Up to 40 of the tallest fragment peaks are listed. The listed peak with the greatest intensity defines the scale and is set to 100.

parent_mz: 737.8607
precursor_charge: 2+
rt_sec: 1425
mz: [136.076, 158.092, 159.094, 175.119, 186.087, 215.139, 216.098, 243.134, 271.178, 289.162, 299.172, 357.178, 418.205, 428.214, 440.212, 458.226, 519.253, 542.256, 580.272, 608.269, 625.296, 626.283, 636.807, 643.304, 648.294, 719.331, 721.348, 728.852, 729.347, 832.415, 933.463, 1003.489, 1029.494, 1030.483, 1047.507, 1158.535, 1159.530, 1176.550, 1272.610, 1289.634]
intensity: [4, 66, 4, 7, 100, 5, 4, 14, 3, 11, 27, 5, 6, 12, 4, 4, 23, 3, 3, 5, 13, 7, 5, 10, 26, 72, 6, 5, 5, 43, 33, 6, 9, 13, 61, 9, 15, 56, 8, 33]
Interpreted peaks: 158.09 a2, 159.09 a2 13C, 175.12 y1, 186.09 b2, 215.14 int TL, 216.10 int NT, 243.13 int LE, 271.18 a3, 289.16 y2, 299.17 b3, 357.18 int LEN, 418.21 y3, 428.21 b4, 458.23 y8-H2O 2+, 519.25 y4, 542.26 b5, 625.30 b6-H2O, 626.28 b6-NH3, 636.81 y11-NH3 2+, 643.30 b6, 648.29 y5, 719.33 y6, 728.85 precursor-H2O 2+, 729.35 precursor-NH3 2+, 832.42 y7, 933.46 y8, 1029.49 y9-H2O, 1030.48 y9-NH3, 1047.51 y9, 1158.54 y10-H2O, 1159.53 y10-NH3, 1176.55 y10, 1272.61 y11-NH3, 1289.63 y11
Putative peptide: [+57.0215]-GALENTLAETENR (70%)
Observed mass: 1473.707 Da

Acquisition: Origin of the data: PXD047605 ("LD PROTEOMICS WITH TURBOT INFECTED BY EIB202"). Species of origin: Scophthalmus maximus. The digest was prepared with trypsin. Acquisition: HCD on Q Exactive HF.